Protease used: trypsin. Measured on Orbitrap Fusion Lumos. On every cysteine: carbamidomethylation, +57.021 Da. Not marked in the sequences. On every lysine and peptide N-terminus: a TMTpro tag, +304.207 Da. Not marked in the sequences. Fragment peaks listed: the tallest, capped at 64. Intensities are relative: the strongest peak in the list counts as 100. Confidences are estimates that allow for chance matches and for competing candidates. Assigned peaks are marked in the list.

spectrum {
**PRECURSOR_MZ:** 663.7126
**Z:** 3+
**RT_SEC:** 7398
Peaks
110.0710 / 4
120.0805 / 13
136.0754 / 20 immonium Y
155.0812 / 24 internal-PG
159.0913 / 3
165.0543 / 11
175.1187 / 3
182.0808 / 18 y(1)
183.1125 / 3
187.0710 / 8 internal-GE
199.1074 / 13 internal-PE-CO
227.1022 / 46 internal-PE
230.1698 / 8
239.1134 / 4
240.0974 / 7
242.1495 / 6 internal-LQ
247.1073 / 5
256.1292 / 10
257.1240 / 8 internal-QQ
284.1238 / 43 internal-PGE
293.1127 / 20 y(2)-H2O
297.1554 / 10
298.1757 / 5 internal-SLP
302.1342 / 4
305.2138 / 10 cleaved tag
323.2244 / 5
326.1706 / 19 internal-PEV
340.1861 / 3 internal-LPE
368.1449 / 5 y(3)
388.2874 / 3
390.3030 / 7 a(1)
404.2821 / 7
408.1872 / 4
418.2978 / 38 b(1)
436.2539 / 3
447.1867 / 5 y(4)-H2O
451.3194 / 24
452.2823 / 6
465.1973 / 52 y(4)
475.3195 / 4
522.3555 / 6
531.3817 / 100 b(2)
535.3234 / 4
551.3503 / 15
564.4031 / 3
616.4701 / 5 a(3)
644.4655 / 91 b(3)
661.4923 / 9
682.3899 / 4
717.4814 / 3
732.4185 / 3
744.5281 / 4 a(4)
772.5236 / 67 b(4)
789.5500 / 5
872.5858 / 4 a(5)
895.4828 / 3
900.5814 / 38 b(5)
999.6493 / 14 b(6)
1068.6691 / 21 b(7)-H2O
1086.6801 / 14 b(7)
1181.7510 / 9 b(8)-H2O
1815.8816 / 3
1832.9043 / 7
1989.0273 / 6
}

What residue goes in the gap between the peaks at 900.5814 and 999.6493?
The gap comes to 99.0679. The residue that fits is valine (V), residue mass 99.0684.

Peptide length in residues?
It contains 15 residues.

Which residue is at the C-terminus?
Tyrosine (Y)

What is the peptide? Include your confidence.
- LLLQQVSLPEVPGEY (near certain)

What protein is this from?
Alpha-2-macroglobulin (A2M, Q7SIH1, Bos taurus), residues 1335 to 1349.

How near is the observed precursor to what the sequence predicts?
Error +0.2 ppm vs. calculated m/z 663.7124.

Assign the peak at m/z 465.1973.
mz=465.1973; ion=y(4); description=the last 4 residues (PGEY), charge 1+

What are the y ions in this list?
y1, y3 and y4.